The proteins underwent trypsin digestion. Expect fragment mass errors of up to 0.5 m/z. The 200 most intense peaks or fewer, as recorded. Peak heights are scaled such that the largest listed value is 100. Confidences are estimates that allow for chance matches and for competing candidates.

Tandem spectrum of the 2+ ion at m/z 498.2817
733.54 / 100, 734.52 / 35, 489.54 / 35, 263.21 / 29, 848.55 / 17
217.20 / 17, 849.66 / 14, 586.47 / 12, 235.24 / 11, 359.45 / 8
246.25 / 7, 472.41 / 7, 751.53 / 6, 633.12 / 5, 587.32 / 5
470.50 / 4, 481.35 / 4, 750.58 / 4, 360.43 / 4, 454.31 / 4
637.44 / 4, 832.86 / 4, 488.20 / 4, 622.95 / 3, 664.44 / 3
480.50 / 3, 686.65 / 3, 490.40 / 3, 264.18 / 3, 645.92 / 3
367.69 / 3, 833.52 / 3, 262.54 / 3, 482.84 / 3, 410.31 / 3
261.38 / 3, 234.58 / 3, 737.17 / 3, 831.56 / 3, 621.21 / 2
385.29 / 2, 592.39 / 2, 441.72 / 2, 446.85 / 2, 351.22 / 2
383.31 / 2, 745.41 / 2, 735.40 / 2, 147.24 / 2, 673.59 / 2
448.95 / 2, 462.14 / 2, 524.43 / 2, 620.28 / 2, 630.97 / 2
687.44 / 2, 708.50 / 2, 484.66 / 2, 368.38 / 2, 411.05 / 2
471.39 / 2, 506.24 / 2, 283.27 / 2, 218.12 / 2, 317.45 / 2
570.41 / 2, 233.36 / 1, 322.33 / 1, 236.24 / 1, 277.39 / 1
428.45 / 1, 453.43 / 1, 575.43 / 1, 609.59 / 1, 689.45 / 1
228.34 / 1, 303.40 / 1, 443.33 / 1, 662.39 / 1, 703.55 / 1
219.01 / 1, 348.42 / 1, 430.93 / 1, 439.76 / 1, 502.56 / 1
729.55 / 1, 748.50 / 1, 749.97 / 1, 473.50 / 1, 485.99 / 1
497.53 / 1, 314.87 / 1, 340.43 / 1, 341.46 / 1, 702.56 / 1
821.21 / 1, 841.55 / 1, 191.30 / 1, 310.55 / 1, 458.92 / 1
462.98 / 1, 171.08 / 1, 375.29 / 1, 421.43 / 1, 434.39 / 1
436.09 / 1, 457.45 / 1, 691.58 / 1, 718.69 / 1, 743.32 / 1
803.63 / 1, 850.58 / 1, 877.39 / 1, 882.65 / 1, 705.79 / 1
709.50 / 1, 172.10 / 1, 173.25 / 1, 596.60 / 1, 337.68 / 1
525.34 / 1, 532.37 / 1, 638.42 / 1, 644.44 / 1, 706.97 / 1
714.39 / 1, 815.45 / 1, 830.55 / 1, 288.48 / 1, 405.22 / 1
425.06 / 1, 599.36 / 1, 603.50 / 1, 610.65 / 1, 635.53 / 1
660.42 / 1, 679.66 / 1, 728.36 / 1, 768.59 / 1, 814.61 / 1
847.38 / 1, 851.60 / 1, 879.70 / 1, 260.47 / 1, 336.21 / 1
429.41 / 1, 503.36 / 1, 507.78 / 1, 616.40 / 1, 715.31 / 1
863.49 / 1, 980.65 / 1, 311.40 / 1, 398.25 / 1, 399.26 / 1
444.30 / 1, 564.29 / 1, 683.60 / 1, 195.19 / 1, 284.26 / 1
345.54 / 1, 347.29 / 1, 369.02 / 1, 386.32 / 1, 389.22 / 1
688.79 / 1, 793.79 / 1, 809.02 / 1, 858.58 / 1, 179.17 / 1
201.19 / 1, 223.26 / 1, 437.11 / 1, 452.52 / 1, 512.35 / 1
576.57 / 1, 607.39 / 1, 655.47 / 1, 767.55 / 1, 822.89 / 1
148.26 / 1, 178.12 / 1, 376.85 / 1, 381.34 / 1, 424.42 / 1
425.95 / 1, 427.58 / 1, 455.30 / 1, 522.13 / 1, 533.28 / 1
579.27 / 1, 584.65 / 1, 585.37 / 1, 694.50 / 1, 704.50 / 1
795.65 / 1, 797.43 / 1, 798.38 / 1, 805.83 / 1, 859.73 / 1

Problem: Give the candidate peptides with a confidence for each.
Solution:
  FDFNIIVK (prob. 99%)

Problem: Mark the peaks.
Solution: 147.24: y1; 235.24: a2; 246.25: y2; 263.21: b2; 359.45: y3; 410.31: b3; 472.41: y4; 473.50: y4 isotope; 489.54: parent-H2O++; 586.47: y5; 587.32: y5 isotope; 637.44: b5; 638.42: b5 isotope; 733.54: y6; 734.52: y6 isotope; 750.58: b6; 848.55: y7

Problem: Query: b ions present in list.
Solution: b2, b3, b5 and b6.